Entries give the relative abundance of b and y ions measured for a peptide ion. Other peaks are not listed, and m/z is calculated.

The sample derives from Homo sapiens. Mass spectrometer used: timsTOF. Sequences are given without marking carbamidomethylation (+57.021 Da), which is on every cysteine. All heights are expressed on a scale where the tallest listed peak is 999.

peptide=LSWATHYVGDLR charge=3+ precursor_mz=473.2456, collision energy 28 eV
288.2030: 517 y2; 403.2299: 322 y3; 430.2247: 796 y7^2;
460.2514: 813 y4; 480.7485: 719 y8^2; 559.3198: 635 y5;
609.3067: 737 y10^2; 652.8228: 999 y11^2; 696.3464: 296 b6;
722.3832: 643 y6; 859.4421: 364 y7; 960.4897: 330 y8;
1031.5269: 770 y9

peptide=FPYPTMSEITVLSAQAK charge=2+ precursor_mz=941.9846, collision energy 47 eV
408.1918: 518 b3; 504.2776: 903 y5; 606.2922: 686 b5;
716.4301: 698 y7; 737.3327: 337 b6; 817.4778: 915 y8;
953.4073: 999 b8; 1059.6045: 626 y10; 1066.4915: 806 b9;
1277.6770: 457 y12; 1475.7775: 361 y14

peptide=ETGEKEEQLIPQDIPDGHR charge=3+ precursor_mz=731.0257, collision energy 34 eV
369.1993: 463 y3; 466.2038: 768 b8^2; 517.7543: 999 y9^2;
522.7458: 468 b9^2; 574.2964: 978 y10^2; 579.2878: 442 b10^2;
581.2791: 373 y5; 674.2991: 289 b6; 694.3631: 415 y6;
803.3417: 331 b7; 809.3900: 294 y7; 887.9578: 473 y15^2;
931.4003: 500 b8; 937.4486: 363 y8; 1034.5013: 562 y9;
1044.4844: 279 b9; 1157.5685: 242 b10

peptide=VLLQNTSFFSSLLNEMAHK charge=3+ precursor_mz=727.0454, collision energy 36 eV
213.1598: 482 b2; 284.1717: 293 y2; 326.2438: 643 b3;
454.3024: 419 b4; 478.2551: 587 y8^2; 486.2493: 713 y4;
568.3453: 307 b5; 615.2919: 719 y5; 669.3930: 454 b6;
712.3556: 468 y12^2; 729.3348: 782 y6; 755.8716: 566 y13^2;
756.4250: 405 b7; 806.3954: 259 y14^2; 842.4189: 839 y7;
863.4169: 922 y15^2; 903.4935: 349 b8; 927.4462: 433 y16^2;
955.5030: 999 y8; 983.9882: 978 y17^2; 1040.5303: 377 y18^2;
1042.5350: 154 y9; 1129.5670: 342 y10; 1423.7039: 678 y12

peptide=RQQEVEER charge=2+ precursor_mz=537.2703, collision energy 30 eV
304.1616: 425 y2; 413.2256: 100 b3; 532.2725: 158 y4;
542.2681: 466 b4; 641.3365: 616 b5; 661.3151: 166 y5;
770.3792: 999 b6; 789.3737: 408 y6; 899.4218: 416 b7;
917.4323: 774 y7

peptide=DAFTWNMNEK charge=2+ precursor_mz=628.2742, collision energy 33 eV
334.1397: 419 b3; 390.1983: 487 y3; 435.1874: 302 b4;
521.2388: 185 y4; 635.2817: 999 y5; 821.3610: 619 y6;
922.4088: 570 y7; 1069.4772: 210 y8

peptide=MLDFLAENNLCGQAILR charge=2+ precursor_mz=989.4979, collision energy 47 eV
360.1588: 999 b3; 507.2272: 409 b4; 620.3112: 636 b5;
657.4042: 295 y6; 691.3484: 409 b6; 817.4349: 329 y7;
820.3909: 250 b7; 930.5189: 738 y8; 1158.6049: 454 y10;
1161.5609: 318 b10; 1358.6846: 726 y12; 1471.7686: 250 y13

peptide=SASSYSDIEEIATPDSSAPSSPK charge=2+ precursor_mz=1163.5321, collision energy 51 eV
418.2296: 570 y4; 515.2824: 517 y5; 586.3195: 473 y6;
698.2628: 850 b7; 972.4633: 622 y10; 1069.4320: 999 b10;
1073.5110: 377 y11; 1144.5481: 88 y12; 1182.5161: 456 b11;
1253.5532: 228 b12; 1257.6321: 193 y13

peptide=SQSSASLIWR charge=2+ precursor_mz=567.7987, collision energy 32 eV
361.1983: 616 y2; 474.2823: 454 y3; 548.2311: 444 b6;
587.3664: 454 y4; 674.3984: 605 y5; 745.4355: 939 y6;
832.4676: 999 y7; 919.4996: 696 y8

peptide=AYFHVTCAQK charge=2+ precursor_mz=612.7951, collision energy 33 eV
506.2391: 230 y4; 519.2350: 841 b4; 607.2868: 683 y5;
618.3035: 812 b5; 706.3552: 216 y6; 719.3511: 410 b6;
843.4141: 999 y7; 879.3818: 266 b7; 990.4825: 388 y8;
1078.4775: 402 b9

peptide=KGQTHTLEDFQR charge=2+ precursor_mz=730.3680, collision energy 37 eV
450.2459: 999 y3; 552.2889: 772 b5; 565.2729: 545 y4;
694.3155: 659 y5; 766.4206: 840 b7; 807.3995: 749 y6;
908.4472: 613 y7; 1146.5538: 545 y9

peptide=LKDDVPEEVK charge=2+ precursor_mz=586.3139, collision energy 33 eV
242.1863: 412 b2; 375.2238: 270 y3; 472.2402: 301 b4;
504.2664: 396 y4; 571.3086: 201 b5; 601.3192: 999 y5;
668.3614: 132 b6; 700.3876: 243 y6; 797.4039: 254 b7;
815.4146: 423 y7; 926.4465: 63 b8; 930.4415: 550 y8;
1058.5364: 322 y9

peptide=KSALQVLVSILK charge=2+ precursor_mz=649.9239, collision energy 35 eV
260.1969: 301 y2; 400.2554: 500 b4; 460.3130: 786 y4;
559.3813: 441 y5; 627.3824: 588 b6; 672.4655: 558 y6;
740.4665: 646 b7; 839.5349: 235 b8; 899.5924: 426 y8;
926.5670: 999 b9; 1012.6765: 382 y9; 1039.6510: 602 b10;
1083.7136: 338 y10; 1170.7456: 338 y11

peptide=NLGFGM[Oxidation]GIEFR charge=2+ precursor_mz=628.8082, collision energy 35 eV
285.1557: 823 b3; 322.1874: 527 y2; 432.2242: 724 b4;
451.2299: 483 y3; 564.3140: 472 y4; 621.3355: 878 y5;
768.3709: 680 y6; 825.3923: 999 y7; 972.4608: 220 y8;
1029.4822: 933 y9